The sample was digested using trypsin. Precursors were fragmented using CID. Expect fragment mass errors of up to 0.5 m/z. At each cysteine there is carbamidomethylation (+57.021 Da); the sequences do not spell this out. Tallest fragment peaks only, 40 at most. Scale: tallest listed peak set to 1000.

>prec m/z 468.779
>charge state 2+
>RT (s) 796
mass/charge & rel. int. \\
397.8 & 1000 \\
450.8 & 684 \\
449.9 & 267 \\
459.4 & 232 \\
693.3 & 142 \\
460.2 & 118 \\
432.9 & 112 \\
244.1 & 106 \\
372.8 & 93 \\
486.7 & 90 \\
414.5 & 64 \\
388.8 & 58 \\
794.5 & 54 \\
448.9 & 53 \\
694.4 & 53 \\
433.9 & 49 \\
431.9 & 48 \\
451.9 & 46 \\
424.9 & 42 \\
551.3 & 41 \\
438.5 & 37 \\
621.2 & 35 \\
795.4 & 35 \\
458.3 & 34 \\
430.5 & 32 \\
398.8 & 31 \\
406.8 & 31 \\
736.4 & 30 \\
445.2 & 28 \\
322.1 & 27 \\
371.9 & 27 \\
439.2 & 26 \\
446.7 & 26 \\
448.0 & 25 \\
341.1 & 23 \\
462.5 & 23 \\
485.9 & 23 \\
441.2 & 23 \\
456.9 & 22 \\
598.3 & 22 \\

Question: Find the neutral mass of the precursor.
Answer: By the relation M = (m/z − 1.00728) × 2, M is 935.543 Da.

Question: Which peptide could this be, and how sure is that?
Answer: AAPVKPEPK
Certainty: near certain

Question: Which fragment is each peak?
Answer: 244.1 is y2+; 397.8 is y7++; 459.4 is parent-H2O++; 598.3 is y5+; 693.3 is b7+; 694.4 is b7+ M+1; 794.5 is y7+; 795.4 is y7+ M+1

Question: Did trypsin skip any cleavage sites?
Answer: None.

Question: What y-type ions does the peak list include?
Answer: y2, y5 and y7.

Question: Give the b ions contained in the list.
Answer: b7.